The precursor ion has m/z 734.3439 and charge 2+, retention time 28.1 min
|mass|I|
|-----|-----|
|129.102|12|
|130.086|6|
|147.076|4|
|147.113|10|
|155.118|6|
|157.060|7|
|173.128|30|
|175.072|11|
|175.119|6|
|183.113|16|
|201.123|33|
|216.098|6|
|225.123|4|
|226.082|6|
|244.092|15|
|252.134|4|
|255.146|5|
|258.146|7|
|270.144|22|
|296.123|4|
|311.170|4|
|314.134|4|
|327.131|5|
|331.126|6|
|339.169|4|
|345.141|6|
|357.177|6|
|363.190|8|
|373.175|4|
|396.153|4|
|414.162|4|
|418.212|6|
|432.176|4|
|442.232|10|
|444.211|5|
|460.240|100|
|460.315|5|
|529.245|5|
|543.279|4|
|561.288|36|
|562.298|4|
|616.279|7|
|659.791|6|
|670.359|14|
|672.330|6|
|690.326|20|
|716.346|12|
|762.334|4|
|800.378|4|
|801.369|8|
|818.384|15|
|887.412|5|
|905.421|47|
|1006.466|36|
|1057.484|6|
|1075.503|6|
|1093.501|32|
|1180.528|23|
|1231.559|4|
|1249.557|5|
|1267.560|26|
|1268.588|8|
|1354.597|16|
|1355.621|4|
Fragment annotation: y1 = 147.113; y3 = 363.190; y4 = 460.240; y5 = 561.288; y6 = 690.326; y7 = 818.384; y8 = 905.421; y9 = 1006.466; y10 = 1093.501; y11 = 1180.528; y12 = 1267.560; y13 = 1354.597; b2 = 201.123; y1-H2O = 129.102; y1-NH3 = 130.086; y2-H2O = 258.146; y4-H2O = 442.232; y5-H2O = 543.279; y7-H2O = 800.378; y7-NH3 = 801.369; y8-H2O = 887.412; y10-H2O = 1075.503; y12-H2O = 1249.557; b2-H2O = 183.113; b3-H2O = 270.144; b4-H2O = 357.177; b5-H2O = 444.211; a2 = 173.128; int SS-CO = 147.076; int SS-H2O = 157.060; int SS = 175.072; int SQ = 216.098; int PSE-H2O = 296.123; int PSE = 314.134; int SQE-H2O = 327.131; int SQE = 345.141
Proposed sequence: LSSSSTSQETPSEK
Confidence in the match: 99%
PTMs: none; Molecular formula: C58H98N16O28; Source protein: Protein FAM210A (Fam210a, Q8BGY7); Location: 96-109; Observed mass: 1466.673 Da; Cleavage: one end was not made by the enzyme; Order taken from the database: S12-E13

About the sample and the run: Organism: Mus musculus. Sample conditions: genotype: wild type; material: intestine; extract: integral membrane fraction (carbonate-extracted); time: adult. Proteins were digested with trypsin.